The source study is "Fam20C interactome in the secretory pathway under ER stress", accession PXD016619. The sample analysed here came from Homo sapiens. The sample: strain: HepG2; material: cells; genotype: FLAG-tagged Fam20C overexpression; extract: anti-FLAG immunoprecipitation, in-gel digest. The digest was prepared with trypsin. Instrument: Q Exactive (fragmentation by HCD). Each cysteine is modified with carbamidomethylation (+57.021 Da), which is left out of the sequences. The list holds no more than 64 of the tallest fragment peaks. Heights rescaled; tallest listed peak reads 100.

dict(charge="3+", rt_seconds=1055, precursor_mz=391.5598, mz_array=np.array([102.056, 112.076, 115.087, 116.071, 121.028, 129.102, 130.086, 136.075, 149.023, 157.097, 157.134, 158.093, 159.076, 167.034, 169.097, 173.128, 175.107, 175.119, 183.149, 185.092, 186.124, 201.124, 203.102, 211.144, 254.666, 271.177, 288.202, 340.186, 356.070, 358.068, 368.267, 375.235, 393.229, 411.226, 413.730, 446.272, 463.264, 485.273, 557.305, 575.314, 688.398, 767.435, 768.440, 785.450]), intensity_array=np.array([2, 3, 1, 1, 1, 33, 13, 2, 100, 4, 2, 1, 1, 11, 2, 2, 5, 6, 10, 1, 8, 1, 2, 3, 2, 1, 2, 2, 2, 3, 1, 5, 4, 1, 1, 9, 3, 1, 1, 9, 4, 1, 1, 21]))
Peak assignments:
- 175.12: y1 +R
- 288.20: y2 +I
- 375.24: y3 +S
- 446.27: y4 +A
- 575.31: y5 +E
- 688.40: y6 +I
- 785.45: y7 +P
- 393.23: y7 2+
- 203.10: b2 +TT
- 485.27: b5 +GKP
- 158.09: y1-NH3
- 271.18: y2-NH3
- 557.31: y5-H2O
- 767.44: y7-H2O
- 185.09: b2-H2O
- 175.11: a2
- 340.19: internal PIE
- 411.23: internal PIEA
- 102.06: imm. E
Candidate: TTGKPIEASIR
ID confidence: near certain
Modifications: none
Molecular formula: C50H89N15O17
Calculated monoisotopic mass: 1171.6561 Da
Error: +1.3 ppm
Intensity explained: 28%
Backbone bonds with an ion: 8 of 10
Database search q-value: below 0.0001
Protein's organism: Homo sapiens